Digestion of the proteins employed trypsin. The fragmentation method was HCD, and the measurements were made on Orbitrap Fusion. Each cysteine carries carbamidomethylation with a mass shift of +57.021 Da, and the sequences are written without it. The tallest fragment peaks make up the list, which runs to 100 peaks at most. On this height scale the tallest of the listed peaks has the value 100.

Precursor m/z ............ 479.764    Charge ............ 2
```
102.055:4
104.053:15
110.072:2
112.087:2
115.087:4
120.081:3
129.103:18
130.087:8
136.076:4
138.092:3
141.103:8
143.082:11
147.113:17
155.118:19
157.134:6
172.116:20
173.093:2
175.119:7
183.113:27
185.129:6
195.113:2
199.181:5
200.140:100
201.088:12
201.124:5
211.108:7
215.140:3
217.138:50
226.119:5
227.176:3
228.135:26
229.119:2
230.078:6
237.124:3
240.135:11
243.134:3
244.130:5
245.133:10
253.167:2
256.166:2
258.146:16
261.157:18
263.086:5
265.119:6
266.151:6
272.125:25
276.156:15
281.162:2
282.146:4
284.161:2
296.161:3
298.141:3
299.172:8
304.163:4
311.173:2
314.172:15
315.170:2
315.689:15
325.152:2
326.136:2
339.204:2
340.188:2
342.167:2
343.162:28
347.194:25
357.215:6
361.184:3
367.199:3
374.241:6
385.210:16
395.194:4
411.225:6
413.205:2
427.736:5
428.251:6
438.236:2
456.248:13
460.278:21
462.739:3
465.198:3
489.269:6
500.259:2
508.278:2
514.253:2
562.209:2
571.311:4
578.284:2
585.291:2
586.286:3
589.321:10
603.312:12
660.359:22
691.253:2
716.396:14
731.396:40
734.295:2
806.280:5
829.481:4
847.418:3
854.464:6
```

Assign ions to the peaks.
147.113 [y1 +K]; 276.156 [y2 +E]; 347.194 [y3 +A]; 460.278 [y4 +L]; 589.321 [y5 +E]; 660.359 [y6 +A]; 731.396 [y7 +A]; 228.135 [b2 +NL]; 299.172 [b3 +A]; 129.103 [y1-H2O]; 130.087 [y1-NH3]; 258.146 [y2-H2O]; 571.311 [y5-H2O]; 211.108 [b2-NH3]; 281.162 [b3-H2O]; 282.146 [b3-NH3]; 200.140 [a2]; 256.166 [internal LAA]; 272.125 [internal AAE]; 296.161 [internal AEL-H2O]; 314.172 [internal AEL]; 385.210 [internal LAAE]; 102.055 [immonium E]

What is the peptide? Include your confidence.
  NLAAELAEK (secure, 99%)